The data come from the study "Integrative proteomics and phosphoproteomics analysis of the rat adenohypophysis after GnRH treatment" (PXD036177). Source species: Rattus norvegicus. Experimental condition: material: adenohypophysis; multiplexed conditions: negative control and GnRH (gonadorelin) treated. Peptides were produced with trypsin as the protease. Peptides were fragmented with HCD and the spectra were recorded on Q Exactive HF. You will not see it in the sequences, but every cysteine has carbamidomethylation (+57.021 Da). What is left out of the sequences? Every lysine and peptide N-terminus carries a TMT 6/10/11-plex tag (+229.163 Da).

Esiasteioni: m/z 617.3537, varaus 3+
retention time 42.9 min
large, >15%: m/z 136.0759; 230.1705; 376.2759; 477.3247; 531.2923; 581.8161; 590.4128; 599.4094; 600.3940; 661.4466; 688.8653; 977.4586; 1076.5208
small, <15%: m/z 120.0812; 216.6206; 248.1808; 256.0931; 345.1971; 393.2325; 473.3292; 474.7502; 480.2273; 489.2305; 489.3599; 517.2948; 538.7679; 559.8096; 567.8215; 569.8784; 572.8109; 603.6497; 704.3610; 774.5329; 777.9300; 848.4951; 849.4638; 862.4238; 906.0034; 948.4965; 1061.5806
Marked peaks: whole tag at 230.17, y(1) at 376.28, y(2) at 477.32, y(3) at 590.41, y(4) at 661.45, b(4) at 704.36, y(5) at 774.53, b(6) at 862.42, b(7) at 977.46, b(8) at 1076.52
Proposed peptides:
1) VNTCGTDVIALTK [99%]
Mods: only the fixed ones
Molecular formula: C74[13C]8H142N18[15N]2O25S
Theoretical neutral mass: 1849.0385 Da
Explained intensity: 42%
Bonds covered: 8 of 12
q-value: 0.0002
Protein's organism: Rattus norvegicus
Observed mass: 1849.039 Da